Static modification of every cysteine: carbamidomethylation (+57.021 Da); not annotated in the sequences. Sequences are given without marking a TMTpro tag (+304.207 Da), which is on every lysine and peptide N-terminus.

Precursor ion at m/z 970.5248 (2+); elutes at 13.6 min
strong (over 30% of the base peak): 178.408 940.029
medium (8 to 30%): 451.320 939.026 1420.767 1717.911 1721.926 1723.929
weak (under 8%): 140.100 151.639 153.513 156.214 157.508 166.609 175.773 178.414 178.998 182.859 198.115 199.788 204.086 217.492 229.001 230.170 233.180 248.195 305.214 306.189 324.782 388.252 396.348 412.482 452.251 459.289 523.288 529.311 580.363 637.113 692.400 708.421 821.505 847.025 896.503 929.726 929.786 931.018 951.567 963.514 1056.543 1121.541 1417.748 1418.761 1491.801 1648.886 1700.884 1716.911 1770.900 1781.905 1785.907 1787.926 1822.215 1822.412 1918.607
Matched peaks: y1 +K (451.320), y2 +E (580.363), y3 +Q (708.421), y4 +L (821.505), y9 (1417.748), b1 +M(ox) (452.251), b2 +A (523.288), b2-CH4SO (459.289), whole tag (305.214)
Top candidate: M(ox)APQENQLQEK, fairly high
PTMs: oxidation on M1; Formula: C70[13C]14H140N18[15N]4O27S; Calculated mass: 1939.0330 Da; Mass error: +1.1 ppm; Matched intensity: 12%; Bonds covered: 6 of 10; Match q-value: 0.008; Source protein: DNA repair protein XRCC4 (XRCC4, Q13426); Protein positions: 286-296; Protein's organism: Homo sapiens; Precursor neutral mass: 1939.035 Da; Residues whose order the peaks leave open: P3-Q7

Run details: Biological source: Homo sapiens. Conditions of this sample: strain: HCT116; material: cell lysate; extract: soluble fraction after 48-58 °C heat gradient; multiplexed treatments: water control, O-acetyl-ADP-ribose, ADP-ribose, nicotinamide, NAD, AMP (1 mM each). The proteins were cleaved with trypsin. Instrument and fragmentation method: Orbitrap Fusion Lumos, HCD.